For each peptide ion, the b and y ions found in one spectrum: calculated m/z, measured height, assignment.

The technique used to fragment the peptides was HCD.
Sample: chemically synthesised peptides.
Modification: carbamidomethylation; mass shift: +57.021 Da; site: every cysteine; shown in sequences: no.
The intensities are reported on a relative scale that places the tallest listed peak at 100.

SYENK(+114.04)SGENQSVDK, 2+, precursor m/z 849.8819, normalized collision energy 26
147.1128	7	y1
251.1026	14	b2
262.1397	29	y2
361.2082	9	y3
380.1452	10	b3
448.2402	22	y4
494.1881	9	b4
576.2988	6	y5
603.2914	9	y10++
660.3129	36	y11++
690.3417	19	y6
724.8342	44	y12++
736.3260	39	b5
776.8292	2	b13++
806.3659	10	y13++
819.3843	7	y7
823.3581	18	b6
876.4058	49	y8
880.3795	3	b7
963.4378	100	y9
1009.4221	9	b8
1123.4651	4	b9
1205.5757	19	y10
1251.5237	7	b10
1319.6187	14	y11
1338.5557	3	b11
1437.6240	10	b12
1448.6611	6	y12
1552.6510	6	b13

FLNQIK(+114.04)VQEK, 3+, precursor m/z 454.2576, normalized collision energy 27
147.1128	19	y1
261.1598	41	b2
276.1554	20	y2
373.2138	27	y5++
375.2027	10	b3
404.2140	22	y3
429.7558	17	y6++
493.7851	29	y7++
503.2824	100	y4
550.8066	49	y8++
607.3486	31	y9++
616.3453	18	b5
745.4203	72	y5
858.5043	38	y6
986.5629	11	y7

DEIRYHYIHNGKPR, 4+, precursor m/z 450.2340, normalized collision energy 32
136.5895	4	y2++
175.1190	26	y1
229.1477	5	y4++
245.0768	18	b2
257.6346	2	b4++
272.1717	100	y2
286.1692	14	y5++
328.8506	3	y8+++
354.6986	70	y6++
364.1821	2	b8+++
374.5370	6	y9+++
400.2667	12	y3
407.6957	19	b6++
409.8683	5	b9+++
411.2407	19	y7++
428.8914	3	y10+++
447.8827	5	b10+++
457.2881	56	y4
466.8898	2	b11+++
480.9251	13	y11+++
489.2274	18	b7++
492.7723	38	y8++
509.5881	4	b12+++
514.2620	20	b4
518.6198	72	y12+++
545.7695	6	b8++
561.3018	9	y9++
561.6340	17	y13+++
571.3311	67	y5
614.2989	15	b9++
642.8334	3	y10++
671.3204	3	b10++
677.3253	15	b5
699.8311	4	b11++
708.3900	31	y6
814.3842	20	b6
821.4741	5	y7
977.4476	7	b7
984.5374	2	y8
1090.5316	15	b8

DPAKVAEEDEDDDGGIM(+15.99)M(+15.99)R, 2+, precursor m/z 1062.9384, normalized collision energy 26
175.1190	1	y1
213.0870	2	b2
284.1241	4	b3
322.1544	2	y2
412.2191	9	b4
469.1898	4	y3
511.2875	12	b5
582.3246	6	b6
639.2953	1	y5
696.3168	16	y6
711.3672	6	b7
811.3437	8	y7
840.4098	5	b8
921.3800	7	y16++
926.3706	6	y8
955.4367	5	b9
956.8986	10	y17++
1005.4250	100	y18++
1041.3976	3	y9
1084.4794	4	b10
1170.4402	5	y10
1199.5062	4	b11
1285.4672	4	y11
1314.5332	5	b12
1414.5096	6	y12
1429.5602	6	b13
1543.5522	2	y13
1614.5894	4	y14
1713.6578	2	y15